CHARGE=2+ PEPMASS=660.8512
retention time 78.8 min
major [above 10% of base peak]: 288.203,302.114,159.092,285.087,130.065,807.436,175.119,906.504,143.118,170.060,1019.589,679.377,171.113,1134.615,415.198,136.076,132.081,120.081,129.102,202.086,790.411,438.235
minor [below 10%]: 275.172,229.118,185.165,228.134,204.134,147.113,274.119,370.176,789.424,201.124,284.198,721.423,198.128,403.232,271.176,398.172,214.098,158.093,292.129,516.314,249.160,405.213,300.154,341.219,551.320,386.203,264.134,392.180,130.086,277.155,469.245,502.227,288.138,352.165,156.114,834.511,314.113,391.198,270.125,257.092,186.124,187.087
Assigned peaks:
175.119 y1
288.203 y2
403.232 y3
516.314 y4
679.377 y5
807.436 y6
906.504 y7
1019.589 y8
1134.615 y9
302.114 b2
415.198 b3
158.093 y1-NH3
271.176 y2-NH3
386.203 y3-NH3
789.424 y6-H2O
790.411 y6-NH3
274.119 a2
201.124 int DL-CO
228.134 int VQ
229.118 int DL
249.160 int YI-CO
264.134 int QY-CO
277.155 int YI
292.129 int QY
341.219 int LVQ
391.198 int VQY
392.180 int YID
405.213 int QYI
136.076 imm(Y)
159.092 imm(W)
Best hit: WDLVQYIDLR - 99%
Modifications: none | Elemental formula: C62H93N15O17 | Monoisotopic mass: 1319.6874 Da | Precursor error: +0.3 ppm | Share of listed intensity explained: 62% | Bonds covered: 9 of 9 | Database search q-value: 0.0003 | Protein's organism: Treponema denticola | Precursor neutral mass: 1319.688 Da

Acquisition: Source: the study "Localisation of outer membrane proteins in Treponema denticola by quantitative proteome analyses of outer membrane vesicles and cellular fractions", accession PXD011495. The sample comes from Treponema denticola ATCC 35405. Sample details: strain: ATCC 35405. Peptides were produced with trypsin as the protease. Instrument: Q Exactive, HCD.